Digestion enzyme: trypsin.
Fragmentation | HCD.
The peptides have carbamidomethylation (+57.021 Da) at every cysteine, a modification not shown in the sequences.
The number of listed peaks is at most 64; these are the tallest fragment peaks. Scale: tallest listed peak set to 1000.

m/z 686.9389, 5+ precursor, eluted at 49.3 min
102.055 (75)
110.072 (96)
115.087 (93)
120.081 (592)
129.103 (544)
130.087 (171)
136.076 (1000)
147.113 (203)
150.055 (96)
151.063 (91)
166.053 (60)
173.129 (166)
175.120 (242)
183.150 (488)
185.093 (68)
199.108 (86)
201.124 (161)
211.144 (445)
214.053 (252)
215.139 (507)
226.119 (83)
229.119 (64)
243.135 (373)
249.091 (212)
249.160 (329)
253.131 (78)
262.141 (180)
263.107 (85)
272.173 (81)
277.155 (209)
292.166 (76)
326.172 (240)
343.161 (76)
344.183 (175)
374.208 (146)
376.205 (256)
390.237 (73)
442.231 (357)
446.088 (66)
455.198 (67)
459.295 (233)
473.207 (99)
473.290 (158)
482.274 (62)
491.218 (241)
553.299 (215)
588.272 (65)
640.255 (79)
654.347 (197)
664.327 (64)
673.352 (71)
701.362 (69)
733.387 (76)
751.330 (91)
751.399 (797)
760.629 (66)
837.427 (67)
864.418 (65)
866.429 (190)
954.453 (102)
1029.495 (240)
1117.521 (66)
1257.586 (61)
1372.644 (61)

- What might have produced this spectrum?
  LETM[+15.9949]PLYLEDDIRPDIKDDIYDPTYKDK (prob. 99%)

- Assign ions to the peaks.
  136.076	imm. Y
751.399	y6
129.103	y1-H2O
215.139	a2
183.150	PL-CO internal
211.144	PL internal
243.135	b2
376.205	y6²⁺
491.218	b4
326.172	b3-H2O
1029.495	y8
553.299	y4
249.091	TM[+15.9949] internal
277.155	y4²⁺
147.113	y1
654.347	y5
866.429	y7
262.141	y2
344.183	b3
130.087	y1-NH3
201.124	DI-CO internal
374.208	PLY internal
473.207	b4-H2O
199.108	PT internal
292.166	YK internal
733.387	y6-H2O
102.055	imm. E
390.237	y3
701.362	b6
864.418	b7
588.272	b5
664.327	y27⁵⁺
229.119	DI internal
482.274	DIRP internal
1372.644	y11